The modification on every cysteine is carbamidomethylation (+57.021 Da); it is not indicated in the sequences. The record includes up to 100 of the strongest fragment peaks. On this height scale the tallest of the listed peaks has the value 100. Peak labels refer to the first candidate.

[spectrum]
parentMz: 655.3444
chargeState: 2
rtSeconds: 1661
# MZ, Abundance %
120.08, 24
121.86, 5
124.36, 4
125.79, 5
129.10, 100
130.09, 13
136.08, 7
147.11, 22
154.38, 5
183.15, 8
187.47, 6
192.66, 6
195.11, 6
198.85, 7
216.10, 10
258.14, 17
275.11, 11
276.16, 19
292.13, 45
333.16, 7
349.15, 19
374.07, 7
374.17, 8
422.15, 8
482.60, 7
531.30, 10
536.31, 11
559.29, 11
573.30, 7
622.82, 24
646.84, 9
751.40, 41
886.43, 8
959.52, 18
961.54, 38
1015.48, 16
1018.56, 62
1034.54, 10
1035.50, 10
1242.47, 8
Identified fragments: 147.11 y1+, 276.16 y2+, 536.31 y4+, 751.40 y6+, 961.54 y8+, 1018.56 y9+, 292.13 b2+, 349.15 b3+, 559.29 b5+, 129.10 y1-H2O+, 130.09 y1-NH3+, 258.14 y2-H2O+, 275.11 b2-NH3+, 531.30 a5+, 646.84 prec-NH3++, 216.10 internal-SQ, 573.30 internal-PISQF, 120.08 Imm-F
Top hit: M[+31.9898]KGPISQFIEK (good)
Mods: dioxidation on M1
Calculated monoisotopic mass: 1308.6748 Da
Error: -0.4 ppm
Share of listed intensity explained: 71%
Backbone bonds with an ion: 6 of 10
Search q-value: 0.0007
Protein match: Deoxyhypusine synthase (Fjoh_2810, A5FG35)
Residues: 1-11
Organism: Flavobacterium johnsoniae
Measured neutral mass: 1308.674 Da

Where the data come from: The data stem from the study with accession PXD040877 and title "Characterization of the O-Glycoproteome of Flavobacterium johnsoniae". Sample origin: Flavobacterium johnsoniae UW101. Conditions of this sample: strain: UW101; extract: SDS-PAGE gel bands, trypsin digest. Protease: trypsin. The peptides were measured on Orbitrap Fusion Lumos.